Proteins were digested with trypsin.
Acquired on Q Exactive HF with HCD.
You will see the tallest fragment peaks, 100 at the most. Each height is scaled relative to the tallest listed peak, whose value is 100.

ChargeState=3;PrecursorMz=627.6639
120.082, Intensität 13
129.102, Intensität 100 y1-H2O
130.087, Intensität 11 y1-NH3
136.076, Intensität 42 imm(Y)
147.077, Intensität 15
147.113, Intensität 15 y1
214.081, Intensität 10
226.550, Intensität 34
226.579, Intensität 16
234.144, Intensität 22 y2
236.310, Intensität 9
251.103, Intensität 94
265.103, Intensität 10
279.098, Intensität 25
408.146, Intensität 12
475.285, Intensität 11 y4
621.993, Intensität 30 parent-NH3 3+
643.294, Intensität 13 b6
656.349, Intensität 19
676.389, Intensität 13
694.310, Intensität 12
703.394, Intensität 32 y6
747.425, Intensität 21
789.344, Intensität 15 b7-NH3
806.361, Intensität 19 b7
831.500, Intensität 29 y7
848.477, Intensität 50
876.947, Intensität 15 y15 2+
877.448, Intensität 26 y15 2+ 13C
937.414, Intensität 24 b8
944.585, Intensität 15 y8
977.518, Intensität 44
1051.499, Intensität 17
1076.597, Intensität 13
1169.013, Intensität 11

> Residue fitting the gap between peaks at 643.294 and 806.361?
The spacing comes out at 163.067. That corresponds to tyrosine (Y), residue mass 163.063.

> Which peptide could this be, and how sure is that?
* KDVDNAYMIKVELQSK, probability 99%

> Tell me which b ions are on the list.
b6, b7 and b8.